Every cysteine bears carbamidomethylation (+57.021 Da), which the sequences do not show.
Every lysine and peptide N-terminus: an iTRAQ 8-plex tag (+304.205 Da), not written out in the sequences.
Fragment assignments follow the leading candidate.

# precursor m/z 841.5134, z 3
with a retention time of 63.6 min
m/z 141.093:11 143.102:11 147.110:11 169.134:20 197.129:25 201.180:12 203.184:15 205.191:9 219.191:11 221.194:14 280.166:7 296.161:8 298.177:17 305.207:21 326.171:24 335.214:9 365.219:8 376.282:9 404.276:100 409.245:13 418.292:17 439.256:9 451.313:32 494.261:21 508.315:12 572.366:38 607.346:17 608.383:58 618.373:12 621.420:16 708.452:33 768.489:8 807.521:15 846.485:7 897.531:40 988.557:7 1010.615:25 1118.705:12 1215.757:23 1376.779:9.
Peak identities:
internal-PV-CO	169.134
internal-PV	197.129
internal-PVT-H2O	280.166
internal-TPP	296.161
internal-PVT	298.177
internal-PVE	326.171
internal-PAPV	365.219
a1	376.282
b1	404.276
internal-PPTL	409.245
internal-PVEI	439.256
y1	451.313
internal-PAPVE	494.261
internal-PPTLV	508.315
b3	572.366
internal-PAPVEI	607.346
y9++	608.383
y3	621.420
y4	708.452
b5	768.489
y5	807.521
b6	897.531
b7	1010.615
y8	1118.705
y9	1215.757
Peptide call: VPAPVEIPVTPPTLVSGLK (very high)
Modifications: only the fixed ones
Formula: C104[13C]14H200N26[15N]2O31
Calculated monoisotopic mass: 2521.5345 Da
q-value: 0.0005
Observed mass: 2521.518 Da

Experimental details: This one is from Sus scrofa domesticus. The sample: run type: fraction series; strain: Duroc x Landrace x Large White crossbred; material: longissimus dorsi skeletal muscle; multiplexed diets: control (1.31% lysine), lysine deficiency (0.83% lysine), lysine rescue, pooled reference; fraction: 10. Digestion protease: trypsin. Instrument used: Orbitrap Fusion. Fragmentation used: HCD.